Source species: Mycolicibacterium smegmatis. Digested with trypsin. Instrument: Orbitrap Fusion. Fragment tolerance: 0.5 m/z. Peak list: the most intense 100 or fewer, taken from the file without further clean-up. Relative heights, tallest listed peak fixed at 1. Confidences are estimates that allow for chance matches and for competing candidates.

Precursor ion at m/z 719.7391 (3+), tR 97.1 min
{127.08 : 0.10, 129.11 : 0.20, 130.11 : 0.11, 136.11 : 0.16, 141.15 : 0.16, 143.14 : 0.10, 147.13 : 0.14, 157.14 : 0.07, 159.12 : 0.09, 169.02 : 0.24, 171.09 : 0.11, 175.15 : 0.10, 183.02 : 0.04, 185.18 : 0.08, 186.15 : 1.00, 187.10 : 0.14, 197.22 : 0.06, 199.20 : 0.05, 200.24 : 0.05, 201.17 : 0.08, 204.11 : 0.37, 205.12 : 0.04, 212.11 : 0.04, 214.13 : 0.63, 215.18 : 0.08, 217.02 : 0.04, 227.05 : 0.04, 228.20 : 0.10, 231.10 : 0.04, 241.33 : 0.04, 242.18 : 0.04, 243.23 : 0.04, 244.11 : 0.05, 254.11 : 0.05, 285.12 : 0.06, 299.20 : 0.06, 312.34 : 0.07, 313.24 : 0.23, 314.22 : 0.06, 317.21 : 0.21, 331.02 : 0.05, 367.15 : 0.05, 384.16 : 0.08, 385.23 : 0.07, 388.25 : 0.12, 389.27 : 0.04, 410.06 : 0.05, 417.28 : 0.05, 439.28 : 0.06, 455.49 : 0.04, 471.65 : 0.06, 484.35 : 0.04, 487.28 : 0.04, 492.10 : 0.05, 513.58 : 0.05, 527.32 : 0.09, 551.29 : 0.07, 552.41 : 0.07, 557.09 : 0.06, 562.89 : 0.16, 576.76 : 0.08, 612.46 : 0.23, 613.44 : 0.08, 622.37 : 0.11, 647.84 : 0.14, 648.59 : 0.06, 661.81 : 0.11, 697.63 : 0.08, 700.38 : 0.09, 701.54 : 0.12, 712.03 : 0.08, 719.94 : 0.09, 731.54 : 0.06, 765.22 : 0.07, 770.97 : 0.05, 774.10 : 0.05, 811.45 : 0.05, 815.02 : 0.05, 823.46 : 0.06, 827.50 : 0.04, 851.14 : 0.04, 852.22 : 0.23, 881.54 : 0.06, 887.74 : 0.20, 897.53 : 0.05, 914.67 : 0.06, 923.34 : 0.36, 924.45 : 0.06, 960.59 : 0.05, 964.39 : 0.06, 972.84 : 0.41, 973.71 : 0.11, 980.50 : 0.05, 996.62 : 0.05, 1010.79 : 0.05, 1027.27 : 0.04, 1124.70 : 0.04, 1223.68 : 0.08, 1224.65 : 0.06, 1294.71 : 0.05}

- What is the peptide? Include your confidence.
  NVVAAGLAERVEVQVAYAIGK [0.99]

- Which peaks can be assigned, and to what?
  186.15 (a2 or y2-H2O), 214.13 (b2), 972.84 (y19^2), 204.11 (y2), 923.34 (y18^2), 852.22 (y16^2), 313.24 (b3), 317.21 (y3), 887.74 (y17^2), 129.11 (y1-H2O), 136.11 (immonium Y), 147.13 (y1), 388.25 (y4), 622.37 (y6), 228.20 (b5^2), 159.12 (y3^2), 384.16 (b4), 551.29 (y5), 299.20 (y3-H2O), 823.46 (y15^2), 731.54 (y13^2), 389.27 (y4 iso1)

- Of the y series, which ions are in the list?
  y1, y2, y3, y4, y5, y6, y13, y15, y16, y17, y18 and y19.

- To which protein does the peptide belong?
  S-adenosylmethionine synthase (metK, A0QWT3), residues 301 to 321.

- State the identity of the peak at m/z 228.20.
  Identity of m/z 228.20: b5^2 - the first 5 residues (NVVAA), charge 2+.